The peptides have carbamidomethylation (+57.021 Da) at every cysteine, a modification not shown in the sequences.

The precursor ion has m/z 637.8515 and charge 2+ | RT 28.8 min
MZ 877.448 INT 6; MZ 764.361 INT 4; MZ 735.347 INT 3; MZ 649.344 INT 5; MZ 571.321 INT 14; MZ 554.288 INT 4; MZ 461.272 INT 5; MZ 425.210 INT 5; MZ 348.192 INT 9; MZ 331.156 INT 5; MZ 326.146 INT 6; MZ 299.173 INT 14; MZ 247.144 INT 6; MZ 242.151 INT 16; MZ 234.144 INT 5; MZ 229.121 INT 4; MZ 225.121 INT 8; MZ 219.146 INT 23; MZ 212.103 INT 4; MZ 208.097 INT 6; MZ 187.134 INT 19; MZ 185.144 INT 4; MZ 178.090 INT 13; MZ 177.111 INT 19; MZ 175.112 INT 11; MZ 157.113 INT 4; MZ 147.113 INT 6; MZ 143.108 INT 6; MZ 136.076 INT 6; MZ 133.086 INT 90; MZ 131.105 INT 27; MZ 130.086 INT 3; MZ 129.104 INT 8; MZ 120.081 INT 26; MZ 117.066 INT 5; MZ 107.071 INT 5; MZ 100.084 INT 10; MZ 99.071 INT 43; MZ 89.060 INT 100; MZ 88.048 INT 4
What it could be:
#1 LQGVLDSTLNSK (prob. 0.90)
Calculated monoisotopic mass: 1273.6878 Da | Precursor mass error: +0.5 ppm | Matched intensity: 16% | Bonds covered: 8 of 11 | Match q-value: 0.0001 | Source protein: Calcium-dependent secretion activator 1 (Cadps, Q80TJ1) | Residues: 1304-1315 | Taxon: Mus musculus | Neutral mass: 1273.688 Da | Order taken from the database: L1-Q2, L5-D6, S7-T8
Annotation:
MZ 877.448 INT 6 y8; MZ 764.361 INT 4 unassigned; MZ 735.347 INT 3 unassigned; MZ 649.344 INT 5 y6; MZ 571.321 INT 14 unassigned; MZ 554.288 INT 4 unassigned; MZ 461.272 INT 5 y4; MZ 425.210 INT 5 unassigned; MZ 348.192 INT 9 y3; MZ 331.156 INT 5 y3-NH3; MZ 326.146 INT 6 unassigned; MZ 299.173 INT 14 b3; MZ 247.144 INT 6 unassigned; MZ 242.151 INT 16 b2; MZ 234.144 INT 5 y2; MZ 229.121 INT 4 unassigned; MZ 225.121 INT 8 b2-NH3; MZ 219.146 INT 23 unassigned; MZ 212.103 INT 4 unassigned; MZ 208.097 INT 6 unassigned; MZ 187.134 INT 19 unassigned; MZ 185.144 INT 4 unassigned; MZ 178.090 INT 13 unassigned; MZ 177.111 INT 19 unassigned; MZ 175.112 INT 11 unassigned; MZ 157.113 INT 4 unassigned; MZ 147.113 INT 6 y1; MZ 143.108 INT 6 unassigned; MZ 136.076 INT 6 unassigned; MZ 133.086 INT 90 unassigned; MZ 131.105 INT 27 unassigned; MZ 130.086 INT 3 y1-NH3; MZ 129.104 INT 8 y1-H2O; MZ 120.081 INT 26 unassigned; MZ 117.066 INT 5 unassigned; MZ 107.071 INT 5 unassigned; MZ 100.084 INT 10 unassigned; MZ 99.071 INT 43 unassigned; MZ 89.060 INT 100 unassigned; MZ 88.048 INT 4 unassigned

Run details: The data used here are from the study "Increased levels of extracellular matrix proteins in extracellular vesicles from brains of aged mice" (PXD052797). The specimen is from Mus musculus. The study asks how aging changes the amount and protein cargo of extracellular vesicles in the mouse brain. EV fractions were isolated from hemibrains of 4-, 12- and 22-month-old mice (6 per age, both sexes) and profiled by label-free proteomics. Sample conditions: strain: C57BL/6J; material: brain extracellular vesicles. The enzyme used for digestion was trypsin. Instrument used: Q Exactive HF.